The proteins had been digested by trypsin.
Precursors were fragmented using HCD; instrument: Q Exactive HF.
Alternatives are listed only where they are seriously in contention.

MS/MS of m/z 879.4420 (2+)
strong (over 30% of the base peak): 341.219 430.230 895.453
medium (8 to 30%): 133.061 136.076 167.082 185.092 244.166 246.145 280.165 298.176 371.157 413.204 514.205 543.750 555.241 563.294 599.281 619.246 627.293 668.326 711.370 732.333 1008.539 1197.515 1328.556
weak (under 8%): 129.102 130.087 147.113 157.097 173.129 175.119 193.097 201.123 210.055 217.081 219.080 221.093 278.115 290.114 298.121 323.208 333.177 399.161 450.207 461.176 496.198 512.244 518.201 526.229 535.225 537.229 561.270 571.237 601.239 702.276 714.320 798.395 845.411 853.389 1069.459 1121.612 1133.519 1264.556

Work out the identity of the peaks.
* 147.113 = y1 +K
* 244.166 = y2 +P
* 341.219 = y3 +P
* 711.370 = y7
* 798.395 = y8 +S
* 895.453 = y9 +P
* 1008.539 = y10 +I
* 1121.612 = y11 +I
* 221.093 = b2 +GY
* 278.115 = b3 +G
* 129.102 = y1-H2O
* 130.087 = y1-NH3
* 323.208 = y3-H2O
* 461.176 = b6-H2O
* 518.201 = b7-H2O
* 619.246 = b8-H2O
* 732.333 = b9-H2O
* 845.411 = b10-H2O
* 193.097 = a2
* 280.165 = internal IPS-H2O
* 298.176 = internal IPS
* 371.157 = internal PASD
* 555.241 = internal PSPASD
* 136.076 = Y immonium

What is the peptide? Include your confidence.
GYGGGSGTIIPSPASDPPK - 0.99

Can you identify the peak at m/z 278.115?
m/z 278.115: b3, the first 3 residues (GYG), charge 1+.